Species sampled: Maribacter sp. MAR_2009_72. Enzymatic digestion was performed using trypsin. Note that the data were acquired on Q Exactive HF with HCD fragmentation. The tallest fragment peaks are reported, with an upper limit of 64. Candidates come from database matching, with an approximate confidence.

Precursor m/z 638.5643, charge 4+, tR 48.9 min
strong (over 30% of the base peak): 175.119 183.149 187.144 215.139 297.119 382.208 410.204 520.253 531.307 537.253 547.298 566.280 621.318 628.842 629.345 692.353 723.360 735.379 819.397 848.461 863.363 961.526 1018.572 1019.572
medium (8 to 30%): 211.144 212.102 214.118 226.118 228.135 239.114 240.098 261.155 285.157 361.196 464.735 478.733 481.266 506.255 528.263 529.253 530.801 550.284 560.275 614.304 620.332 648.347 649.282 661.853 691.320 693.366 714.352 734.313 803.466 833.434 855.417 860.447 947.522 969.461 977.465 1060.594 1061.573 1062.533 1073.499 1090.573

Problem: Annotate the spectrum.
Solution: 261.155: y2; 550.284: y5; 621.318: y6; 692.353: y7; 855.417: y8; 969.461: y9; 691.320: y13++; 520.253: b5; 649.282: b6; 819.397: b8; 410.204: b8++; 478.733: b9++; 529.253: b10++; 614.304: b12++; 723.360: b14++; 528.263: b15+++; 566.280: b16+++; 714.352: b14-H2O++

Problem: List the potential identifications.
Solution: (-17.03)-QLSAHEIGHTLGFAHNYAASTTNK
Chance of being right: 0.99

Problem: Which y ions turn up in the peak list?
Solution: y2, y5, y6, y7, y8, y9 and y13.

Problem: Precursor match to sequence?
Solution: Since the calculated m/z is 638.5636, the error works out to +1.2 ppm.